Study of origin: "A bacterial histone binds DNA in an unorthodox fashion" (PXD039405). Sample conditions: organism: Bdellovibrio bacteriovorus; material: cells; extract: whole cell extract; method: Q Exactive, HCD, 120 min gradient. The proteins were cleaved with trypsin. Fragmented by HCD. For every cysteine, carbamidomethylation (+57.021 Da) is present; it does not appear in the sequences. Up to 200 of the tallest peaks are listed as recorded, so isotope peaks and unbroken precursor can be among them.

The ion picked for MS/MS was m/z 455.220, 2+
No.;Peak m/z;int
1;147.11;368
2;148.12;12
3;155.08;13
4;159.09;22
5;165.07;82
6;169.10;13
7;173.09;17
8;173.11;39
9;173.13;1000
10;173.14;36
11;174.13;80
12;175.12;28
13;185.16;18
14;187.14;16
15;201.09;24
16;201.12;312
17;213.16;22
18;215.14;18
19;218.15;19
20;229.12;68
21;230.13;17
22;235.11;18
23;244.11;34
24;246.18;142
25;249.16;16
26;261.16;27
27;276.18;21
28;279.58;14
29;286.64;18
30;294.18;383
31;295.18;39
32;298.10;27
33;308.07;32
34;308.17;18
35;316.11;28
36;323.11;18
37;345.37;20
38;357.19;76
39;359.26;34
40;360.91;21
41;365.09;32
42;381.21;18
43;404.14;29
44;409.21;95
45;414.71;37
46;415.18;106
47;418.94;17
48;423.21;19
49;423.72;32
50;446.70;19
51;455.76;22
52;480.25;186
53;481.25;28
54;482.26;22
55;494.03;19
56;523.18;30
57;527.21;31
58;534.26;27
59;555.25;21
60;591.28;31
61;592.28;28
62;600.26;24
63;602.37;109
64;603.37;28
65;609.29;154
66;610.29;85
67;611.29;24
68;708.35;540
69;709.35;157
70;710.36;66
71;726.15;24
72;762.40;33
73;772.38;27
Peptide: M[Oxidation]CGWLVK
Conf.: 99%
Chemical formula: C40H64N10O10S2
Explained intensity: 16%
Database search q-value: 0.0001
Precursor neutral mass: 908.425 Da
Residues the ladder does not order: none
Fragment annotation: 147.11 is y1, 246.18 is y2, 359.26 is y3, 602.37 is y5, 762.40 is y6, 308.07 is b2, 365.09 is b3, 446.70 is parent-NH3++, 159.09 is imm(W), 148.12 is y1 M+1, 603.37 is y5 M+1